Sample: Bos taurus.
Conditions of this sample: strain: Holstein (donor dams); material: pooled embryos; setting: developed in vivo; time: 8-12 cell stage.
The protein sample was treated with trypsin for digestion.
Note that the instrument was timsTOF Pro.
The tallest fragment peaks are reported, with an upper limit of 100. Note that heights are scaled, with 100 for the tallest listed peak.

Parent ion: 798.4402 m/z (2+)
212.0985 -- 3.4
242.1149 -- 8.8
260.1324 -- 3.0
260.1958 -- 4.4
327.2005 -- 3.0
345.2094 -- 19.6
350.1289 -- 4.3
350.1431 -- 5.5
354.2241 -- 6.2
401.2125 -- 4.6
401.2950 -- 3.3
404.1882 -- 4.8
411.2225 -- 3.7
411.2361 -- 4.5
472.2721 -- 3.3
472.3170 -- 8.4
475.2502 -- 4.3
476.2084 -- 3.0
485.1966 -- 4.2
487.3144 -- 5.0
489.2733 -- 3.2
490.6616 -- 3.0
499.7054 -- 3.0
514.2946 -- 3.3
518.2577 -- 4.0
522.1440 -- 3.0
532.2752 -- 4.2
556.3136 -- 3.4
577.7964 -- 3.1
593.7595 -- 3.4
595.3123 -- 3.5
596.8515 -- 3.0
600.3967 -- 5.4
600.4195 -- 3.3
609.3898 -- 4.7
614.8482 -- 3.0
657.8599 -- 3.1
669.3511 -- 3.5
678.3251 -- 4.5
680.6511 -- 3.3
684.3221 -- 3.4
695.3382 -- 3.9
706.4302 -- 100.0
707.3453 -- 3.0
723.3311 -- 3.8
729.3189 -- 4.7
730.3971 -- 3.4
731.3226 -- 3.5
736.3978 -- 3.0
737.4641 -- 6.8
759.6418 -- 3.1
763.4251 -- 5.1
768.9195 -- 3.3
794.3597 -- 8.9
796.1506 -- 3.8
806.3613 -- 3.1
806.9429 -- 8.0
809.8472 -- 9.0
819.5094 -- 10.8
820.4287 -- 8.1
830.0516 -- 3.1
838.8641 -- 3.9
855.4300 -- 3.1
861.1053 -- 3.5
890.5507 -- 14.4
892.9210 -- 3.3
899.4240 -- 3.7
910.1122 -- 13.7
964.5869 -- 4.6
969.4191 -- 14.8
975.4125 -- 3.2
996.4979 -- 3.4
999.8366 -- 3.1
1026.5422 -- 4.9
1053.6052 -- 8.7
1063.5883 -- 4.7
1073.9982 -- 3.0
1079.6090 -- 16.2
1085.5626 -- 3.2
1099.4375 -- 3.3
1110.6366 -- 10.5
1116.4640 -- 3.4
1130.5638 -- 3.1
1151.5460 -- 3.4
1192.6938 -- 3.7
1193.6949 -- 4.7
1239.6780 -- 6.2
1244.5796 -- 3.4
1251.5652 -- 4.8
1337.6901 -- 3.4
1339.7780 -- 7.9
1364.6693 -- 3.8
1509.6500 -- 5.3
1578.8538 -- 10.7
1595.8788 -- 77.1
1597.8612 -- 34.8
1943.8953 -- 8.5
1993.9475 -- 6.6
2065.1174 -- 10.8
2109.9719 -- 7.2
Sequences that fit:
* AGQFLDNLHINLLK 90%
Chemical formula: C73H118N20O20; Mass error: -10.8 ppm; Bond coverage: 8 of 13; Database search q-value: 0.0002; Source protein: UDP-glucose ceramide glucosyltransferase-like 1 (UGGT2, A0AAA9RVW3); Precursor neutral mass: 1594.866 Da; Order taken from the database: A1-Q3, N7-L8, N11-L12, L13-K14
Peak annotations:
y(2): 260.20
b(4): 404.19
y(4): 487.31
y(10)^2+: 596.85
y(5): 600.40
b(7)-17: 729.32
y(6): 737.46
y(8): 964.59
b(9): 996.50
y(9): 1079.61
y(10): 1192.69
y(10) iso1: 1193.69
y(11): 1339.78
precursor: 1595.88